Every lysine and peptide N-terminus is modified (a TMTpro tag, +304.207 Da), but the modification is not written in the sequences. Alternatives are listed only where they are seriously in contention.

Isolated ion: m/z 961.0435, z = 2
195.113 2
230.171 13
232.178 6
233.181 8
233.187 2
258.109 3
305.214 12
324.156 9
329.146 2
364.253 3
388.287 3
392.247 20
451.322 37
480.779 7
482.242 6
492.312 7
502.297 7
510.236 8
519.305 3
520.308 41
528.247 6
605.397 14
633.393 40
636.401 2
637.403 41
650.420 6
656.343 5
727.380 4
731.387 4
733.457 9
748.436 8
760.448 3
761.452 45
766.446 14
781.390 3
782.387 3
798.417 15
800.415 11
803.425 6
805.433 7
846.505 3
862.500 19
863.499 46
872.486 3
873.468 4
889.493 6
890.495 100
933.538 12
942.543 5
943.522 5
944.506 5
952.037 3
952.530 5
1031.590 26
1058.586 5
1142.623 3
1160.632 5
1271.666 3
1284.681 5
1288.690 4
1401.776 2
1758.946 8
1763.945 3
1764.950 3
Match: SQLQEAPPEWK
P(correct): 99%
Runners-up: nothing close
Formula: C75[13C]14H139N17[15N]4O25; Theoretical neutral mass: 1920.0602 Da; Mass error: +6.4 ppm; Explained intensity: 79%; Source protein: Fibrinogen alpha chain (Fga, E9PV24); Protein positions: 240-250; Order taken from the database: none
Ions assigned: b5 (890.495) | y4 (863.499) | b4 (761.452) | y2 (637.403) | b2 (520.308) | b3 (633.393) | y1 (451.322) | y6 (1031.590) | b1 (392.247) | a5 (862.500) | a3 (605.397) | y3 (766.446) | tag ion (305.214) | a4 (733.457) | int(PPE) (324.156) | int(PPEW) (510.236) | y3-H2O (748.436) | y5++ (480.779) | b2-H2O (502.297) | a2 (492.312) | y7 (1160.632) | b6-H2O (943.522) | b7 (1058.586) | y5-H2O (942.543) | prec-NH3++ (952.530) | b9 (1284.681) | b6-NH3 (944.506) | b5-NH3 (873.468) | y8 (1288.690) | y8-NH3 (1271.666) | b5-H2O (872.486) | y7-H2O (1142.623) | prec-H2O++ (952.037) | int(QE) (258.109) | a1 (364.253) | y9 (1401.776) | int(QEA) (329.146) | int(PP) (195.113)

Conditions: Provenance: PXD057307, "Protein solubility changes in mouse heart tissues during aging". Source organism: Mus musculus. The study examines how protein solubility changes in mouse heart tissue with aging, profiling soluble and insoluble protein fractions. Samples from different ages were labeled with 18-plex TMT, pooled and fractionated, so each run holds all conditions. Recorded for this sample: material: heart tissue; fraction: 31. The sample was digested using trypsin. MS/MS on Q Exactive HF, fragmentation by HCD.